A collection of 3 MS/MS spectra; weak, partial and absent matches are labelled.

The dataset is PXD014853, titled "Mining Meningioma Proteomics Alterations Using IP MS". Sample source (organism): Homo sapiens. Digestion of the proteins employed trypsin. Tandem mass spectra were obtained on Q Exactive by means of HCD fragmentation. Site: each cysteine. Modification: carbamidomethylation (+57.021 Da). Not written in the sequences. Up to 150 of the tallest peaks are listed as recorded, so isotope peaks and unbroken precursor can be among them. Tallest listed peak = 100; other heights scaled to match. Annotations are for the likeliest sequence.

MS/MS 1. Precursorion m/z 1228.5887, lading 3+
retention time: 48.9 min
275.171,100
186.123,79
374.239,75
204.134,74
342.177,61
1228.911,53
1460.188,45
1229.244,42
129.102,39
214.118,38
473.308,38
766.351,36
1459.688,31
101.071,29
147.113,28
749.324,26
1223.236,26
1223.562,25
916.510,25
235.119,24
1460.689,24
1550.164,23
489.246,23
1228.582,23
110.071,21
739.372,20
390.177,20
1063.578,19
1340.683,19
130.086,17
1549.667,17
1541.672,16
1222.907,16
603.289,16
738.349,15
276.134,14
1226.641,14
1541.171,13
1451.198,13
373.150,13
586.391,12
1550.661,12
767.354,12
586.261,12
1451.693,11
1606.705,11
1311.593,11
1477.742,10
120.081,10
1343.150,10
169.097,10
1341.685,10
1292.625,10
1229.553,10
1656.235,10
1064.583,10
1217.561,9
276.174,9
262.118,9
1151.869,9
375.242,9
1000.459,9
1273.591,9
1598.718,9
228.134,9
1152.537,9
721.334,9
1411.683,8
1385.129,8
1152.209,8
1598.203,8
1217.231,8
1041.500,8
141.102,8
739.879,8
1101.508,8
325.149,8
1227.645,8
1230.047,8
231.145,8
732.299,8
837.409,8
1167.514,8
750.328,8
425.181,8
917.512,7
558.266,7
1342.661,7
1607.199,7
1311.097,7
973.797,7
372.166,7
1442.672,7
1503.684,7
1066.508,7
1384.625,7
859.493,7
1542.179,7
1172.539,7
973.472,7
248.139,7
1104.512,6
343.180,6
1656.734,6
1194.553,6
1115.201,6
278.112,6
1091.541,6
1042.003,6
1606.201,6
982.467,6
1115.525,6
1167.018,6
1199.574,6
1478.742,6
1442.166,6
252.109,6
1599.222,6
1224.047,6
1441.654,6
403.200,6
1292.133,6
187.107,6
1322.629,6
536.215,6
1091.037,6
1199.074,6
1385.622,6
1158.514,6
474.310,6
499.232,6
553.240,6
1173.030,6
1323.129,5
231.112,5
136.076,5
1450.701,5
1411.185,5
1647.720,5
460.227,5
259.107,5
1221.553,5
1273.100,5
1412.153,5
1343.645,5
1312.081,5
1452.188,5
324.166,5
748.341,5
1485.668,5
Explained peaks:
y3: 275.171
a2: 186.123
y4: 374.239
y2: 204.134
b3: 342.177
precursor(3+) isotope: 1228.911
precursor(3+) 2nd isotope: 1229.244
y1-H2O: 129.102
b2: 214.118
y5: 473.308
b6: 766.351
Imm-Q: 101.071
y1: 147.113
b6-NH3: 749.324
precursor-NH3(3+) isotope: 1223.236
precursor-NH3(3+) 2nd isotope: 1223.562
y10: 916.510
int PH: 235.119
b4: 489.246
precursor(3+): 1228.582
Imm-H: 110.071
y14(2+): 739.372
int QFN: 390.177
y11: 1063.578
y13: 1340.683
y1-NH3: 130.086
b27-NH3(2+) isotope: 1541.672
precursor-NH3(3+): 1222.907
b5: 603.289
int QF: 276.134
y12: 1226.641
b27-NH3(2+): 1541.171
y27-NH3(2+): 1451.198
y6: 586.391
b6 isotope: 767.354
b5-NH3: 586.261
y27-NH3(2+) isotope: 1451.693
b22(2+) isotope: 1311.593
y14: 1477.742
Imm-F: 120.081
y13 isotope: 1341.685
y24(2+) isotope: 1292.625
y11 isotope: 1064.583
y3 isotope: 276.174
int FN: 262.118
y4 isotope: 375.242
b8: 1000.459
int VQ: 228.134
y26(2+) isotope: 1411.683
b23(2+) isotope: 1385.129
y19(2+): 1041.500
y14(2+) isotope: 739.879
b9: 1101.508
b3-NH3: 325.149
y12 isotope: 1227.645
b6-NH3 isotope: 750.328
int FNY: 425.181
y10 isotope: 917.512
y25(2+): 1342.661
b22(2+): 1311.097
b25(2+) 2nd isotope: 1442.672
b13: 1503.684
b23(2+): 1384.625
y9: 859.493
b27-NH3(2+) 2nd isotope: 1542.179
b20(2+): 1172.539
int QF-CO: 248.139
b3 isotope: 343.180
int NY: 278.112
y20(2+) isotope: 1091.541
y19(2+) isotope: 1042.003
y22(2+) isotope: 1199.574
y14 isotope: 1478.742
b25(2+) isotope: 1442.166
int HN: 252.109
b25(2+): 1441.654
y24(2+): 1292.133
y2-NH3: 187.107
y20(2+): 1091.037
y22(2+): 1199.074
b23(2+) 2nd isotope: 1385.622
y5 isotope: 474.310
int YPHT: 499.232
int QFNY: 553.240
b20(2+) isotope: 1173.030
Imm-Y: 136.076
y27-H2O(2+): 1450.701
y26(2+): 1411.185
y27-NH3(2+) 2nd isotope: 1452.188
b3-H2O: 324.166
b6-H2O: 748.341
b13-H2O: 1485.668
Best hit: NVQFNYPHTSVTDVTQNNFHNYFGGSEIVVAGK
Certainty: 99%
Calculated monoisotopic mass: 3682.7441 Da; Error: +0.1 ppm; Bonds covered: 24 of 32; Protein match: Inter-alpha-trypsin inhibitor heavy chain H2 (ITIH2, P19823); Organism: Homo sapiens

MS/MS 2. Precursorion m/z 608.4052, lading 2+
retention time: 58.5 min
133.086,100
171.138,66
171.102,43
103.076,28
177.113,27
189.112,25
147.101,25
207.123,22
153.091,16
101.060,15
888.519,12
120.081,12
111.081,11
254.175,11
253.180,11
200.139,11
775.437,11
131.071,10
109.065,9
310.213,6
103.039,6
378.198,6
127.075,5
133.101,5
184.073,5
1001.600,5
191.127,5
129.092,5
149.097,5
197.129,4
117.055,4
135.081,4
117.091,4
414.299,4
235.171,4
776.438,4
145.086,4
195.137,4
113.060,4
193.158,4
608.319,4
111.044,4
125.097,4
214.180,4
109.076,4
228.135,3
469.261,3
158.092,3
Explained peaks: no assignments
Best hit: no reliable match

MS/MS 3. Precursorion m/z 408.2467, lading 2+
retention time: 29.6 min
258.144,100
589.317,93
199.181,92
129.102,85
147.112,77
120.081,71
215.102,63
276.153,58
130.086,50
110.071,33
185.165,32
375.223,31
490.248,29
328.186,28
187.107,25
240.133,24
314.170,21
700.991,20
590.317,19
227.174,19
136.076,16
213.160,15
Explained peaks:
y2-H2O: 258.144
y5: 589.317
a2: 199.181
y1-H2O: 129.102
y1: 147.112
int VD: 215.102
y2: 276.153
y1-NH3: 130.086
int LV-CO: 185.165
y3: 375.223
y4: 490.248
int LVD: 328.186
int VD-CO: 187.107
int VDV: 314.170
y5 isotope: 590.317
b2: 227.174
int LV: 213.160
Best hit: ILVDVEK
Certainty: 95%
Calculated monoisotopic mass: 814.4800 Da; Error: -1.4 ppm; Bonds covered: 5 of 6; Protein match: Glycogen phosphorylase, brain form (PYGB, P11216); Organism: Homo sapiens